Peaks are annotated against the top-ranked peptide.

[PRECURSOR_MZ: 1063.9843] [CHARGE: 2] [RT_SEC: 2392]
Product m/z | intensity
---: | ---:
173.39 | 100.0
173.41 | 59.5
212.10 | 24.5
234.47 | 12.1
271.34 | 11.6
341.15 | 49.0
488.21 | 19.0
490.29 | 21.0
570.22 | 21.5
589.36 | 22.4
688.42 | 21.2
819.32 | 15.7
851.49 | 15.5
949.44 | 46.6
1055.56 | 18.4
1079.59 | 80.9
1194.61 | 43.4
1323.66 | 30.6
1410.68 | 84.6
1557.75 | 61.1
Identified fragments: 212.10 [internal-PN] | 341.15 [internal-PNE] | 488.21 [internal-PNEF] | 490.29 [y4] | 570.22 [b5] | 589.36 [y5] | 688.42 [y6] | 851.49 [y7] | 949.44 [y16^2] | 1079.59 [y9] | 1194.61 [y10] | 1323.66 [y11] | 1410.68 [y12] | 1557.75 [y13]
Best match: NDPNEFSEDPMYVVELTK, firm
Mods: none
Elemental formula: C93H139N21O34S
Monoisotopic mass: 2125.9514 Da
Precursor mass error: +1.2 ppm
Share of listed intensity explained: 71%
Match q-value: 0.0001
Observed mass: 2125.954 Da

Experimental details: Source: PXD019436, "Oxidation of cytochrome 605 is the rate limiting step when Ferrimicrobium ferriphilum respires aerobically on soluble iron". Species: Ferrimicrobium acidiphilum DSM 19497. Recorded for this sample: run type: fraction series; strain: DSM 19497; material: cells; fraction: basic reverse phase fraction 06. Protease for the digest: trypsin. The instrument was Orbitrap Fusion, and the fragmentation method was HCD.